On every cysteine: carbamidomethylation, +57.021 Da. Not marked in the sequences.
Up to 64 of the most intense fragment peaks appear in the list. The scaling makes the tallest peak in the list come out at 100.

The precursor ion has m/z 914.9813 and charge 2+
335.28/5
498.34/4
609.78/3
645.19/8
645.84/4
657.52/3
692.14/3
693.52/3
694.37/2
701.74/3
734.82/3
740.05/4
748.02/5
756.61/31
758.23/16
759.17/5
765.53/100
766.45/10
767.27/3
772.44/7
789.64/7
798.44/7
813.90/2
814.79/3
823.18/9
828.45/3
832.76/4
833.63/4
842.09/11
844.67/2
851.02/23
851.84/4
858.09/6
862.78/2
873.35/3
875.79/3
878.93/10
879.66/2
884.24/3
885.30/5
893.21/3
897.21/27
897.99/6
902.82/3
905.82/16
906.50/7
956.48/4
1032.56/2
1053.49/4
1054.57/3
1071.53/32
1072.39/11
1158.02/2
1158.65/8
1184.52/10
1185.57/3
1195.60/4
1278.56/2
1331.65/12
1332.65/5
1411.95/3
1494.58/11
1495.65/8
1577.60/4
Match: IADGSVKREDIFYTSK
Confidence: confident, 99%
PTMs: none | Theoretical neutral mass: 1827.9367 Da | Error: +6.2 ppm | Intensity explained: 62% | Bond coverage: 10 of 15 | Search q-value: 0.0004
Matched peaks: 335.28: y3, 498.34: y4, 645.19: y5, 758.23: y6, 873.35: y7, 1158.65: y9, 693.52: y11++, 765.53: y13++, 823.18: y14++, 956.48: b9, 1071.53: b10, 1184.52: b11, 1331.65: b12, 1494.58: b13, 842.09: b15++, 756.61: y13-H2O++, 1053.49: b10-H2O, 1577.60: b14-H2O, 905.82: precursor-H2O++, 759.17: y6 13C, 1072.39: b10 13C, 1185.57: b11 13C, 1332.65: b12 13C, 1495.65: b13 13C

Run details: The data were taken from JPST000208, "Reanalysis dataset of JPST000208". The biological material was derived from Homo sapiens. Protease: trypsin. Tandem mass spectra were obtained on LTQ Orbitrap Velos. Fragment tolerance: 0.5 m/z.